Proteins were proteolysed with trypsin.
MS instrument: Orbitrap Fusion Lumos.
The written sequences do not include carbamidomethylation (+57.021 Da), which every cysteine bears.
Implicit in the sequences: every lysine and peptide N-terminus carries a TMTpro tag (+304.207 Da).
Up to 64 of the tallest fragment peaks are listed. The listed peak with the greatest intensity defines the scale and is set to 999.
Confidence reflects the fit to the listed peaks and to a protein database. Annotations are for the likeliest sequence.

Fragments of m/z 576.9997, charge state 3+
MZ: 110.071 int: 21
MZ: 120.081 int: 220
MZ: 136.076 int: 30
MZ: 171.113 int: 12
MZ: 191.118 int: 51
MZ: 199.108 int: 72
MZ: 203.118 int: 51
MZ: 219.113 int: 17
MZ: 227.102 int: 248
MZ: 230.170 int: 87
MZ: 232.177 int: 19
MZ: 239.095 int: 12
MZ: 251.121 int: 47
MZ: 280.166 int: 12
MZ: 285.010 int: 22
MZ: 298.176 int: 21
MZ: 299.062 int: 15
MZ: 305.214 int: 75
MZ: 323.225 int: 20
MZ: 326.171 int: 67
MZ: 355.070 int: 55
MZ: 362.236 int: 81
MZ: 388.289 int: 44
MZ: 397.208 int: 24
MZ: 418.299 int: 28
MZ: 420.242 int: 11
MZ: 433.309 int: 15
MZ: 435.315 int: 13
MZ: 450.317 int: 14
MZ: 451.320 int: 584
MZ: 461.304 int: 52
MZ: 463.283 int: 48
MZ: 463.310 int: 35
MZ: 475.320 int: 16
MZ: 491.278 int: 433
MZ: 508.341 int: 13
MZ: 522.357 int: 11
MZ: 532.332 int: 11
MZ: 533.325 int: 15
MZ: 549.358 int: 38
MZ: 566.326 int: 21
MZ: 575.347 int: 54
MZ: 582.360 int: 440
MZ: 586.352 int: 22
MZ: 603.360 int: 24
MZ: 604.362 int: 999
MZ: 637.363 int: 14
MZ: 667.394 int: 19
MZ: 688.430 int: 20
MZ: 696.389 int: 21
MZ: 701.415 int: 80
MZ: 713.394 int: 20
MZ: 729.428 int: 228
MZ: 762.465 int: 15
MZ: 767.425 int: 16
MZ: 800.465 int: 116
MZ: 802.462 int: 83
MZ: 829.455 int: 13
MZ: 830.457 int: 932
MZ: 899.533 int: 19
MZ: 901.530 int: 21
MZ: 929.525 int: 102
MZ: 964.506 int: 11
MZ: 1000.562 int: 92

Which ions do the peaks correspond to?
imm. F at 120.08, VA internal at 171.11, AF-CO internal at 191.12, PE-CO internal at 199.11, AF internal at 219.11, PE internal at 227.10, cleaved tag at 305.21, PEV internal at 326.17, b1 at 362.24, PEVA internal at 397.21, y1-H2O at 433.31, y1 at 451.32, a2 at 463.28, b2 at 491.28, y2 at 582.36, b3-H2O at 586.35, b3 at 604.36, b4 at 701.42, y3 at 729.43, y4 at 800.47, a5 at 802.46, b5 at 830.46, y5 at 899.53, a6 at 901.53, b6 at 929.53, b7 at 1000.56

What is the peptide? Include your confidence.
GEIPEVAFMK
Match confidence: almost certain

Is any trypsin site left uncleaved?
The peptide contains none.

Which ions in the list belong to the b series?
b1, b2, b3, b4, b5, b6 and b7.

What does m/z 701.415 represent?
m/z 701.415, ion b4, the first 4 residues (GEIP), charge 1+.